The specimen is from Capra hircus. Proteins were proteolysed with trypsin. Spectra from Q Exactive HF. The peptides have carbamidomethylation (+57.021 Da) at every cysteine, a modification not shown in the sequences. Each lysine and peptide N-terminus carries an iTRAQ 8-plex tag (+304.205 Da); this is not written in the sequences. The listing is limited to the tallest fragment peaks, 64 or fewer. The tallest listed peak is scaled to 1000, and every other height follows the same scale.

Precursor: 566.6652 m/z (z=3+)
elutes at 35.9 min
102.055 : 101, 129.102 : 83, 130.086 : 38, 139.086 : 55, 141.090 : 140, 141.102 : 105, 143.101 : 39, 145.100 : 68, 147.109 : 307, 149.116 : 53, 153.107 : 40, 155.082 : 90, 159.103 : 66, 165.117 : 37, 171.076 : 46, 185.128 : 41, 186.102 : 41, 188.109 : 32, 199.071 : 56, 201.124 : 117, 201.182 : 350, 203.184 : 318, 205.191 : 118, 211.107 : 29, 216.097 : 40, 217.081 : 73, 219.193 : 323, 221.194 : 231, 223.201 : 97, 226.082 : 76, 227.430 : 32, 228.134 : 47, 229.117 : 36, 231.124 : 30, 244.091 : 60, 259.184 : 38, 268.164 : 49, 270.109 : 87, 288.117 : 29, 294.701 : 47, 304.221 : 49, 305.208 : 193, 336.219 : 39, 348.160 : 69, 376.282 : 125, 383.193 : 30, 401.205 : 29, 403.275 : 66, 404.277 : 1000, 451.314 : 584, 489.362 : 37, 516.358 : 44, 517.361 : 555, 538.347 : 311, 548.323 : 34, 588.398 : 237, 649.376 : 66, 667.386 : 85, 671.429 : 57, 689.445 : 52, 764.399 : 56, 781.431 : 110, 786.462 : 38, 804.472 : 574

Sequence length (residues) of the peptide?
A total of 10 residues.

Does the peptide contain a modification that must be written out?
None to report.

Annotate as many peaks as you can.
- 102.055: imm. E
- 185.128: int IA
- 199.071: int TD-H2O
- 201.124: int DI-CO
- 216.097: int NE-CO
- 217.081: int TD
- 226.082: int NE-H2O
- 228.134: int IN
- 229.117: int DI
- 244.091: int NE
- 270.109: int ATD-H2O
- 288.117: int ATD
- 305.208: cleaved tag
- 376.282: a(1)
- 404.277: b(1)
- 451.314: y(1)
- 489.362: a(2)
- 517.361: b(2)
- 538.347: y(2)
- 588.398: b(3)
- 649.376: y(3)-H2O
- 667.386: y(3)
- 671.429: b(4)-H2O
- 689.445: b(4)
- 764.399: y(4)-NH3
- 781.431: y(4)
- 786.462: b(5)-H2O
- 804.472: b(5)

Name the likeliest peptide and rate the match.
  VIATDINESK - 99%

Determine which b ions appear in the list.
b1, b2, b3, b4 and b5.